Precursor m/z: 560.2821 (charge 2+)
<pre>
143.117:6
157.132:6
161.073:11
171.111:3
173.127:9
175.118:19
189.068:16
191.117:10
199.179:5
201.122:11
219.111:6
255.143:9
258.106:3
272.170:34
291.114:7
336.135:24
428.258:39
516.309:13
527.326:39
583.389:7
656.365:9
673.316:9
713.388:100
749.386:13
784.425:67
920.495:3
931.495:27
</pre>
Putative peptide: GMFAGEVGVPR
P(correct): 90%
Modified residues: none
Molecular formula: C49H78N14O14S
Calculated monoisotopic mass: 1118.5543 Da
Intensity explained: 82%
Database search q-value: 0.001
Matched peaks: [(161.073, "a2"), (175.118, "y1"), (189.068, "b2"), (191.117, "int FA-28"), (219.111, "int FA"), (255.143, "y2-17"), (258.106, "int AGE"), (272.170, "y2"), (336.135, "b3"), (428.258, "y4"), (527.326, "y5"), (656.365, "y6"), (713.388, "y7"), (784.425, "y8"), (931.495, "y9")]

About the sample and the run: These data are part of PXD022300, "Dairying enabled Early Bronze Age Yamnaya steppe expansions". Experimental condition: organism: Homo sapiens; material: dental calculus (ancient). Cleaved with trypsin. Data acquired on Q Exactive HF.